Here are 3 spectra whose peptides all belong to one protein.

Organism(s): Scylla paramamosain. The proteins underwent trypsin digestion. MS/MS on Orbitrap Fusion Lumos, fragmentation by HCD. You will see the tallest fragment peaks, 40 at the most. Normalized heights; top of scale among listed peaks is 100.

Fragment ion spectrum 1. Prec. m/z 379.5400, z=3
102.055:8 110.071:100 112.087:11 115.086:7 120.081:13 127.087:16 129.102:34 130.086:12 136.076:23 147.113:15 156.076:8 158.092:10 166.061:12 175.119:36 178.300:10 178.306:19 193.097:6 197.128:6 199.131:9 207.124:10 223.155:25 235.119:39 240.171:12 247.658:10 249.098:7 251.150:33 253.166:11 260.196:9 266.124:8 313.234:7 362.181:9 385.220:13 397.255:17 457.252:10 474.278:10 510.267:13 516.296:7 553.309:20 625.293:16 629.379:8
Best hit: EEIRDPHLK [98%]
Peak labels:
102.055 a1
110.071 imm(H)
112.087 imm(R-NH3)
129.102 y1-H2O
130.086 y1-NH3
147.113 y1
199.131 y3++
247.658 y4++
260.196 y2
385.220 internal IRD
397.255 y3
510.267 b4-H2O
625.293 b5-H2O

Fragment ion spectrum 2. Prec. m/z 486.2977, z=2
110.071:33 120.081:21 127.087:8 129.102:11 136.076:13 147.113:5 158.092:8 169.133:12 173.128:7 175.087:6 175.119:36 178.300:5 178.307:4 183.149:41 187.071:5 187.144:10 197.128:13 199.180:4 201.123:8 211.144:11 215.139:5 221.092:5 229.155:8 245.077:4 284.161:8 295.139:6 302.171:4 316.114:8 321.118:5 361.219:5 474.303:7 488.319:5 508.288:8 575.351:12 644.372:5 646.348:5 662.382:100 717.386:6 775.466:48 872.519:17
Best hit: VPISTIVSR [99%]
Peak labels:
158.092 y1-NH3
169.133 a2
173.128 internal IS-CO
175.119 y1
183.149 internal PI-CO
187.144 internal TI-CO
197.128 b2
201.123 internal IS
211.144 internal PI
215.139 internal TI
284.161 internal IST-H2O
302.171 internal IST
361.219 y3
474.303 y4
575.351 y5
644.372 y6-H2O
662.382 y6
775.466 y7
872.519 y8

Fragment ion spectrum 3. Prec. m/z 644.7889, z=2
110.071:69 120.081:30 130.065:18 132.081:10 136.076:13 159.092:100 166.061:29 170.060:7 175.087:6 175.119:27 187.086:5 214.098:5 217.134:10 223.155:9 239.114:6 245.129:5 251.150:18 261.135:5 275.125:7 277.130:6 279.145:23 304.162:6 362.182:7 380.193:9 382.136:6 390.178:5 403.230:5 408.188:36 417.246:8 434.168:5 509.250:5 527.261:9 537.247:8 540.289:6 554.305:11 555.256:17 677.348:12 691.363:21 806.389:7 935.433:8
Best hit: DTHEDHHIER [99%]
Peak labels:
110.071 imm(H)
175.119 y1
304.162 y2
362.182 internal HIE-H2O
380.193 internal HIE
382.136 internal HED
417.246 y3
554.305 y4
691.363 y5
806.389 y6
935.433 y7

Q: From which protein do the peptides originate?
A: Tyrosinase copper-binding domain-containing protein (O3P69_015327, A0AAW0T3R8).

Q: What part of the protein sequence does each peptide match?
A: EEIRDPHLK (47-55), DTHEDHHIER (229-238), VPISTIVSR (469-477).

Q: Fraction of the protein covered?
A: Residues covered: 28; residues in the protein: 677; coverage: 4%.